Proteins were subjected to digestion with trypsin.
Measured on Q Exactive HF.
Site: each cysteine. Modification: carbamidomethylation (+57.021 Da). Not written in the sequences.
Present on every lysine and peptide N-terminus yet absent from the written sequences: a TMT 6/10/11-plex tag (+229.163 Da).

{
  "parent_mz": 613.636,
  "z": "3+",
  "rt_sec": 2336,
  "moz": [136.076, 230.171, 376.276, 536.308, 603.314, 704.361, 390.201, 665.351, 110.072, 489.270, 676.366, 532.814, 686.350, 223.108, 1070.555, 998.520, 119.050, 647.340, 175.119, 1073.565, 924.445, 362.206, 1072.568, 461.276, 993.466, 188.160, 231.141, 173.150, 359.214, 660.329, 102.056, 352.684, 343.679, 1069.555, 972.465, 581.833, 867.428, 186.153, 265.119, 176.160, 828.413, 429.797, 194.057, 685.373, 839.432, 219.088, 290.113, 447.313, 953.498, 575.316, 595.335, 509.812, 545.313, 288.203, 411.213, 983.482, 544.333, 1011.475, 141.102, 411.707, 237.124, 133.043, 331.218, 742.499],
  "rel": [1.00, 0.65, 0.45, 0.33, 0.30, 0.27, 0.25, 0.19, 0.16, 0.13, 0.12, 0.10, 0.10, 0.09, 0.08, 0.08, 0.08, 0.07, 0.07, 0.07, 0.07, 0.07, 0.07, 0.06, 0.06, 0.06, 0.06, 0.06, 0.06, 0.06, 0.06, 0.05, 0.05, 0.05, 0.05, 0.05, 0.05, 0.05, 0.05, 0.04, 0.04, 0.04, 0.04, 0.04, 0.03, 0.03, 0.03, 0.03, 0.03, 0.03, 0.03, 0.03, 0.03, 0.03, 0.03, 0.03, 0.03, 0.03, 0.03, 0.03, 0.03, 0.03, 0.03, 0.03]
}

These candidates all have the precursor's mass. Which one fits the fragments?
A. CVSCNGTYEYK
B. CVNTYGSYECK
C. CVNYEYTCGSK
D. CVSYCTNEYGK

Chosen: B (CVNTYGSYECK). Tally of matched b and y ions: 3 for A, 12 for B, 4 for C and 4 for D.

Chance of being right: 99%
Annotated peaks:
376.28  y_1
536.31  y_2
665.35  y_3
828.41  y_4
972.47  y_6
390.20  b_1
489.27  b_2
603.31  b_3
704.36  b_4
867.43  b_5
924.45  b_6
1011.48  b_7
647.34  y_3-18
686.35  b_4-18
993.47  b_7-18
362.21  a_1
461.28  a_2
575.32  a_3
676.37  a_4
839.43  a_5
983.48  a_7
237.12  internal TY-28
265.12  internal TY
102.06  imm. E
133.04  imm. C(cam)
136.08  imm. Y
230.17  tag ion